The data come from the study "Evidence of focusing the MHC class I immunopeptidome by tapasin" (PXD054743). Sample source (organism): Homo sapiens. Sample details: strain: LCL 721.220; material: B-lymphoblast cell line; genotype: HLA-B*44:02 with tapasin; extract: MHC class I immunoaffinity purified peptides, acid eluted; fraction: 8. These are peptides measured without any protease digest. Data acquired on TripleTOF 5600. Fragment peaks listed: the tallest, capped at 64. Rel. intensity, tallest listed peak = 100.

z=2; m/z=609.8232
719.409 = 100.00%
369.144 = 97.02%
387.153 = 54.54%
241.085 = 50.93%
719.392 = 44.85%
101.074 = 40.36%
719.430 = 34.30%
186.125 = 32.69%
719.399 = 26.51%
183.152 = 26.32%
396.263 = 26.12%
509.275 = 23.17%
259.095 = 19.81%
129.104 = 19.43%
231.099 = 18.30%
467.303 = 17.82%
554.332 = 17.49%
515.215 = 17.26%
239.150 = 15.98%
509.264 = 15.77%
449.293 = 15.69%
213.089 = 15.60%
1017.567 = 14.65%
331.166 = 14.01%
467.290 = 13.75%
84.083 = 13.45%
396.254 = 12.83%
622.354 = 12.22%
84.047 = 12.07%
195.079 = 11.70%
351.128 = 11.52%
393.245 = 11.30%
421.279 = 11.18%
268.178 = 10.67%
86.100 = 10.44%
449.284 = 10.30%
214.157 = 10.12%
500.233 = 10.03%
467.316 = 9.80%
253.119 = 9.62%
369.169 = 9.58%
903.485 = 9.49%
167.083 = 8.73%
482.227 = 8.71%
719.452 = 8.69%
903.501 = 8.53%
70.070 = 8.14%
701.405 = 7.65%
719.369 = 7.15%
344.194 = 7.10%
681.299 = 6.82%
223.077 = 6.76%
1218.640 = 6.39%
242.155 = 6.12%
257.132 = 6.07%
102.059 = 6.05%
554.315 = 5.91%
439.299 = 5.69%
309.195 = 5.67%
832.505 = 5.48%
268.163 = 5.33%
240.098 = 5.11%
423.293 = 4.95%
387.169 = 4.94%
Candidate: EEQLPLGKASF (confidence 99%)
Modifications: none
Formula: C55H87N13O18
Precursor error: +2.2 ppm
Share of listed intensity explained: 45%
Cleavages seen: 6 of 10
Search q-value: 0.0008
Organism: Homo sapiens
Neutral mass: 1217.632 Da
Residues whose order the peaks leave open: G7-A9, S10-F11
Assignments:
- 253.119: y2
- 509.275: y5
- 622.354: y6
- 719.409: y7
- 832.505: y8
- 259.095: b2
- 387.153: b3
- 500.233: b4
- 701.405: y7-H2O
- 241.085: b2-H2O
- 369.144: b3-H2O
- 482.227: b4-H2O
- 231.099: a2
- 1218.640: prec
- 344.194: int(GKAS)
- 396.263: int(PLGK)
- 467.303: int(PLGKA)
- 554.332: int(PLGKAS)